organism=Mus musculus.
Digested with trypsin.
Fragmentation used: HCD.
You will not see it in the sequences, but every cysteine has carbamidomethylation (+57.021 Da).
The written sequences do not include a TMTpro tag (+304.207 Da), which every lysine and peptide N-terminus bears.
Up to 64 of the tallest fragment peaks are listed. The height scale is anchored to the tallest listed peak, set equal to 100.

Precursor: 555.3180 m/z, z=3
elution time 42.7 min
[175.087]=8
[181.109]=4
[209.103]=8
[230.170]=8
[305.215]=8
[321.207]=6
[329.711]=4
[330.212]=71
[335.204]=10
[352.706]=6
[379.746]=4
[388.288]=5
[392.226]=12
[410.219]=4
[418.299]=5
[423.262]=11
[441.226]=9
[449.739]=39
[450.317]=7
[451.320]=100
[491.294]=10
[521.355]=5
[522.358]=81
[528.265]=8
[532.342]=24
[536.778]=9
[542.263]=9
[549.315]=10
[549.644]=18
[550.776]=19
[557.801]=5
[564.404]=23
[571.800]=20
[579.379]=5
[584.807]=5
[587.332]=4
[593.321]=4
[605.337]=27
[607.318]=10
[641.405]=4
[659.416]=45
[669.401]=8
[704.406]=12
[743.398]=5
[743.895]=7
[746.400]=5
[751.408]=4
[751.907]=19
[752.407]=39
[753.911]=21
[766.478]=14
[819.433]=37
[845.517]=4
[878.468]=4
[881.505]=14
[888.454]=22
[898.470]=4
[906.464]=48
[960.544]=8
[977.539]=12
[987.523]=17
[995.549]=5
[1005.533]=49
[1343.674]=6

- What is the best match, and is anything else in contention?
  WNVDSVHAK - confident, 99%

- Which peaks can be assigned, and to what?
  int(HA-CO) (181.109); int(HA) (209.103); tag ion (305.215); y3(2+) (330.212); y4(2+) (379.746); y5(2+) (423.262); y1 (451.320); b1 (491.294); y2 (522.358); parent-H2O(3+) (549.315); parent-NH3(3+) (549.644); b7(2+) (571.800); y8(2+) (587.332); b2 (605.337); b8(2+) (607.318); y3-H2O (641.405); y3 (659.416); b3 (704.406); b4 (819.433); y5 (845.517); a5 (878.468); b5-H2O (888.454); b5 (906.464); y6 (960.544); a6 (977.539); b6-H2O (987.523); b6 (1005.533)

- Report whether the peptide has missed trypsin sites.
  No missed sites.

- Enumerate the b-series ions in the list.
  b1, b2, b3, b4, b5, b6, b7 and b8.

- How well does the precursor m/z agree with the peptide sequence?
  That is an error of -1.0 ppm, since the calculated m/z is 555.3186.

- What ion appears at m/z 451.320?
  Peak at m/z 451.320, assigned y1: the last residue (K), charge 1+.